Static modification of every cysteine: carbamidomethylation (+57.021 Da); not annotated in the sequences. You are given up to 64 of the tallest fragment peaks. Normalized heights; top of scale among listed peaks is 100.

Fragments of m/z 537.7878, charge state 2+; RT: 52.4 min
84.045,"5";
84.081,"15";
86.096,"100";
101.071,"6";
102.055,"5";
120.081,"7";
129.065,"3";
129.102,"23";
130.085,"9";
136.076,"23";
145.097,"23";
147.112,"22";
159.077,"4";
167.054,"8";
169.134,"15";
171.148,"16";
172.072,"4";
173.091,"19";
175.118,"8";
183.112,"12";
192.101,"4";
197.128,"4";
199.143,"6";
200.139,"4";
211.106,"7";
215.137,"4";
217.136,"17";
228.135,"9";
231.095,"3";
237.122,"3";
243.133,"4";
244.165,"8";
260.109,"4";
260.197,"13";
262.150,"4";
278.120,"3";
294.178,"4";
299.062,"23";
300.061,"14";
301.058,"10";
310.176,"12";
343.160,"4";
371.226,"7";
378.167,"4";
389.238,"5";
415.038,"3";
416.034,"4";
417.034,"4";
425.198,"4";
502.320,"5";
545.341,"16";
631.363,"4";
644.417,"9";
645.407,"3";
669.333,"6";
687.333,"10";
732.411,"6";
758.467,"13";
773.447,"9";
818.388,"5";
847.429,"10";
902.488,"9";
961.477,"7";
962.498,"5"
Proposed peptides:
- LNDTEIELK [probable, 90%]
- TAEEVSALVR [outside chance, 5%]
More than one sequence is compatible with the scan.
Modifications: none | Precursor error: +0.6 ppm | Share of listed intensity explained: 40% | Precursor neutral mass: 1073.561 Da | Stretches of unproven order: none
Explained peaks for the leading candidate:
mz,ion
84.045,imm. E-18
84.081,imm. K-17
86.096,imm. L/I
102.055,imm. E
129.102,y1-18
130.085,y1-17
147.112,y1
200.139,a2
211.106,b2-17
228.135,b2
260.197,y2
343.160,b3
371.226,y3-18
389.238,y3
502.320,y4
631.363,y5
732.411,y6
847.429,y7
961.477,y8

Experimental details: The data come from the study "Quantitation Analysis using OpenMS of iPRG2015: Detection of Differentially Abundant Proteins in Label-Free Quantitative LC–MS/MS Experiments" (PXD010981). The sample was prepared from Saccharomyces cerevisiae. The sample: strain: S288c (ATCC 204508); material: tryptic digest of whole cells with spiked-in protein digests; spike-in mixture: sample 1. Protein digestion was performed with trypsin. Instrument used: Q Exactive. Fragmentation used: HCD.